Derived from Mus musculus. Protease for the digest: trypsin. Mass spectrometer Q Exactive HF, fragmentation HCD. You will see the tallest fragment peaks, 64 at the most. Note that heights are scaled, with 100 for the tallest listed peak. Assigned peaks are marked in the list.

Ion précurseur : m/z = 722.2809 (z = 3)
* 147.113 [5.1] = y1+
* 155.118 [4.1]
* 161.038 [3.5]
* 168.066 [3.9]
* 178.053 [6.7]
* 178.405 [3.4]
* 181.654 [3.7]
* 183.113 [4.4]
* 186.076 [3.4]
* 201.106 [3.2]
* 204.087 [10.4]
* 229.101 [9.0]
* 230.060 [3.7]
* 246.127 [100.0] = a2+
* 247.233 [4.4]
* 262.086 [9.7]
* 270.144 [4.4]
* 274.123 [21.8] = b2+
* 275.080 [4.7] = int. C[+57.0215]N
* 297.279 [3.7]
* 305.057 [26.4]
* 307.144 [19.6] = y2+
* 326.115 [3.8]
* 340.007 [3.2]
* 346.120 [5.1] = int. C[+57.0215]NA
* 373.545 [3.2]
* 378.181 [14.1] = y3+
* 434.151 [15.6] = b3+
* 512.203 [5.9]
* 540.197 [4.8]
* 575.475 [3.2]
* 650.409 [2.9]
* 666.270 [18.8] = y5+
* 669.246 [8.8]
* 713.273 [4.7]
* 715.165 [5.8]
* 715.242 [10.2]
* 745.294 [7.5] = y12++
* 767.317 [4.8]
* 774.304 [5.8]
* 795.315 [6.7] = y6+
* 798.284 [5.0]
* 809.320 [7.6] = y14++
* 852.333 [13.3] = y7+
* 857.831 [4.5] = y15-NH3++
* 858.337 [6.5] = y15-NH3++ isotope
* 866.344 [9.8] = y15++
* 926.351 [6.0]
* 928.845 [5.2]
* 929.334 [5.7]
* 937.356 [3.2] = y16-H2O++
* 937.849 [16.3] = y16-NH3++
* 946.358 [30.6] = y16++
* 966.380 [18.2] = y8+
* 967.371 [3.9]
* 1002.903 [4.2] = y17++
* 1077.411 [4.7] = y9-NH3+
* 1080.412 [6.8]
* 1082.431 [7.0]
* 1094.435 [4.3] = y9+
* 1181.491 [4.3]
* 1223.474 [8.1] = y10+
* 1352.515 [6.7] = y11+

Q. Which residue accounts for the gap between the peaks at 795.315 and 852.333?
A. Gap of 57.018 observed, consistent with residue mass 57.021 for glycine (G).

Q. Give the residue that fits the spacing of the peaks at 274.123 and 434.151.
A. The gap comes to 160.028. The residue that fits is cysteine (C) with carbamidomethylation, residue mass 160.031.

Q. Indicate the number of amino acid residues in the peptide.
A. 18 amino acid residues.

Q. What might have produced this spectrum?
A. C[+57.0215]LC[+57.0215]NAGHEEQNGEC[+57.0215]QAC[+57.0215]K (firm)

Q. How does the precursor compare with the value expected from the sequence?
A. Theory gives m/z 722.2803; the error is then +0.8 ppm.

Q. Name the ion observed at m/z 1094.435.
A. That peak, m/z 1094.435, is y9+: the last 9 residues (QNGECQACK), charge 1+.